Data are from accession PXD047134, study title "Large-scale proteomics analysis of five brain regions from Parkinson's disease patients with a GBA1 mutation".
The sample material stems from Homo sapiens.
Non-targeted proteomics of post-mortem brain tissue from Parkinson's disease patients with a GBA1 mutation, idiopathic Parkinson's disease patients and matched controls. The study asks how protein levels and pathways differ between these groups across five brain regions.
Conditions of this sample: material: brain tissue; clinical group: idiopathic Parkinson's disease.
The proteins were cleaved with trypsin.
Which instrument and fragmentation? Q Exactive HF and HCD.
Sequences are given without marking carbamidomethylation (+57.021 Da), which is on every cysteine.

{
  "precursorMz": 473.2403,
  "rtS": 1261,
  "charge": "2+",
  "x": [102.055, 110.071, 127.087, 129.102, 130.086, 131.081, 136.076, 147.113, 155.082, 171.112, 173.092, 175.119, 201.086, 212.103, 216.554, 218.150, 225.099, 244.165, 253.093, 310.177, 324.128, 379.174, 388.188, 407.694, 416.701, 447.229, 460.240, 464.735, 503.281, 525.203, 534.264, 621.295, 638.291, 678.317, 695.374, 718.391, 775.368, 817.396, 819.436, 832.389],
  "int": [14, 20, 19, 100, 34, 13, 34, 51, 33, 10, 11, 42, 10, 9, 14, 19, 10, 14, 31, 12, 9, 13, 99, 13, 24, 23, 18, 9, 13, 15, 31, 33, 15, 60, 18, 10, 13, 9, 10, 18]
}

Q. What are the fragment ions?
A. 175.119 y1 +R, 447.229 y5, 534.264 y6 +S, 621.295 y7 +S, 678.317 y8 +G, 775.368 y9 +P, 388.188 y9(2+), 832.389 y10 +G, 416.701 y10(2+), 171.112 b2 +LG, 407.694 y10-H2O(2+), 212.103 internal GPG

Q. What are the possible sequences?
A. LGPGSSGGSAR (0.99)
Looks chimeric with: DHASNIYK/2 at m/z 474.23, with 147.113 y1, 253.093 b2, 310.177 y2, 324.128 b3, 525.203 b5, 638.291 b6, 695.374 y6